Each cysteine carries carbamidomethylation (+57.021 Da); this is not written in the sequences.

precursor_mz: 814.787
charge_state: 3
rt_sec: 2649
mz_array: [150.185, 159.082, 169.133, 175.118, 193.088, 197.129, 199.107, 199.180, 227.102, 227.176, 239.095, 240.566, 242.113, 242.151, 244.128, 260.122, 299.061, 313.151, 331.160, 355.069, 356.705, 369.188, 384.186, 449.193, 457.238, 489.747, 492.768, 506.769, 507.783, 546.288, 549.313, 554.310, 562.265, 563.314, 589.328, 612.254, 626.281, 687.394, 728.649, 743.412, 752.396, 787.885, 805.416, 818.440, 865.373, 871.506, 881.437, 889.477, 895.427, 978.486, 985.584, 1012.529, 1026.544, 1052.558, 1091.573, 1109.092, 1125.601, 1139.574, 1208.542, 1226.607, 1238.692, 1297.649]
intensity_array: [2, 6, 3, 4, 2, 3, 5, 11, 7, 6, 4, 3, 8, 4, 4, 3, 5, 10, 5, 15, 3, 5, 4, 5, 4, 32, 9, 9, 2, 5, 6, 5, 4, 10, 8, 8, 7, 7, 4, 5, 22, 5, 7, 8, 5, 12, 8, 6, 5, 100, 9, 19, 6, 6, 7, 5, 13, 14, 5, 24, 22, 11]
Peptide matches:
1. LIPVSVKEGDTVLLPEYGGTQVK	very likely
Mods: none; Molecular formula: C111H184N26O35; Calculated mass: 2441.3417 Da; Cleavages seen: 7 of 22; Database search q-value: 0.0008; Measured neutral mass: 2441.339 Da
Assignments:
m/z 199.180: a2+
m/z 227.176: b2+
m/z 489.747: y9++
m/z 546.288: y10++
m/z 589.328: y6+
m/z 752.396: y7+
m/z 881.437: y8+
m/z 978.486: y9+
m/z 1026.544: b20-NH3++
m/z 1091.573: y10+
m/z 1238.692: b12+

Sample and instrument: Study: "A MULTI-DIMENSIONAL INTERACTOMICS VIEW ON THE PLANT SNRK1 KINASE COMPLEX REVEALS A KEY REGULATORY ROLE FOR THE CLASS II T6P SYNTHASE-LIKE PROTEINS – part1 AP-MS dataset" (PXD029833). organism=Arabidopsis thaliana. Enzyme: trypsin.